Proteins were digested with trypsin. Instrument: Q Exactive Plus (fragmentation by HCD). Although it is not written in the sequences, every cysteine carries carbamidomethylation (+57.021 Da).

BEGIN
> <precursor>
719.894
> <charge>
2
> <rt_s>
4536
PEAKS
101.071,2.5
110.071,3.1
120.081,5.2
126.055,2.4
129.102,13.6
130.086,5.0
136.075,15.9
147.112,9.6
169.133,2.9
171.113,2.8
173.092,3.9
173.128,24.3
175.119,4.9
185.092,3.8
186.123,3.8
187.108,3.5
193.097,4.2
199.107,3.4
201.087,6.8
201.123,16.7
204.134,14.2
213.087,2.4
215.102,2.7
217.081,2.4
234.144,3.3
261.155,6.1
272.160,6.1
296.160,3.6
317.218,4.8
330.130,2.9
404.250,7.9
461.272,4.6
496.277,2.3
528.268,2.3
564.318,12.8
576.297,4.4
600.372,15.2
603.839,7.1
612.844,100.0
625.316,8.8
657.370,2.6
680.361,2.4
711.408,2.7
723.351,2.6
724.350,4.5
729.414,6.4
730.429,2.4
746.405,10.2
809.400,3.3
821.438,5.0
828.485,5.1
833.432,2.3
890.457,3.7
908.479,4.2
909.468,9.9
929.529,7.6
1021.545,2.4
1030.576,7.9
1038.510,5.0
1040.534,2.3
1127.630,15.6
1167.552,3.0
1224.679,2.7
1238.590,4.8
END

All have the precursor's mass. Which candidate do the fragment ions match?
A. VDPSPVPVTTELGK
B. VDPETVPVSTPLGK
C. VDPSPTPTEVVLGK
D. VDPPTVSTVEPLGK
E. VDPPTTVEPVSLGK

Answer: E

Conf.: high, 99%
Peak annotations: {"y12^2+": 612.844, "int TV-28": 173.128, "int TV": 201.123, "y11": 1127.630, "y6": 600.372, "y2": 204.134, "y1-18": 129.102, "y11^2+": 564.318, "y1": 147.112, "int PPTTVE": 625.316, "y10": 1030.576, "y4": 404.250, "y9": 929.529, "y12-18^2+": 603.839, "y7": 729.414, "y8": 828.485, "y1-17": 130.086, "y3": 317.218, "int DP-28": 185.092, "y2-18": 186.123, "int PPT": 296.160, "a2": 187.108, "int PT": 199.107, "int LG": 171.113, "y7-18": 711.408, "y12": 1224.679, "b2": 215.102, "int DP": 213.087, "int PPTTV": 496.277, "int PTTVE": 528.268}